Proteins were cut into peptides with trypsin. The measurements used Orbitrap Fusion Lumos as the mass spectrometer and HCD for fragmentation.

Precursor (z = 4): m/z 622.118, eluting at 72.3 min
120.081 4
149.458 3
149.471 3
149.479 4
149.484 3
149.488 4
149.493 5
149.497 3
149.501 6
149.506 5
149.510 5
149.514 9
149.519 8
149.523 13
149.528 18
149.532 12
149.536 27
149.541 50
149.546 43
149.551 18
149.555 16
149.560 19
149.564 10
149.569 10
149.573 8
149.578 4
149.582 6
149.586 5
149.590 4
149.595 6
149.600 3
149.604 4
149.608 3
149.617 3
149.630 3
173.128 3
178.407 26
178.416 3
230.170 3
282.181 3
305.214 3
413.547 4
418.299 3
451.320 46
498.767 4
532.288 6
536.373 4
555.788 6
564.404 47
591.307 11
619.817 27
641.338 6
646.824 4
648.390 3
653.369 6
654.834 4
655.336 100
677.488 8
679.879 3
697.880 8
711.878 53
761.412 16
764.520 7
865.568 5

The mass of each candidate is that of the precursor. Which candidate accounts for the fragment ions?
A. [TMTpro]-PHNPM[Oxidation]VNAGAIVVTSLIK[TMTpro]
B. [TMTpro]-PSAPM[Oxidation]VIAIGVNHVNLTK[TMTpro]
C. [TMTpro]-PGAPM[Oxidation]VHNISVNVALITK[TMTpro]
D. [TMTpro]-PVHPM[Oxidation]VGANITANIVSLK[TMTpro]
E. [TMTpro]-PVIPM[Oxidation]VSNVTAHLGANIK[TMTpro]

The answer is A.

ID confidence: 0.98
Identified fragments: y1+ +K[TMTpro] at 451.320 | y2+ +I at 564.404 | y3+ +L at 677.488 | y4+ +S at 764.520 | y5+ +T at 865.568 | b3+ +[TMTpro]-PHN at 653.369 | b6++ +PM[Oxidation]V at 498.767 | b7++ +N at 555.788 | b8++ +A at 591.307 | b9++ +G at 619.817 | b10++ +A at 655.336 | b11++ +I at 711.878 | b12++ +V at 761.412 | b10-NH3++ at 646.824 | intact tag at 305.214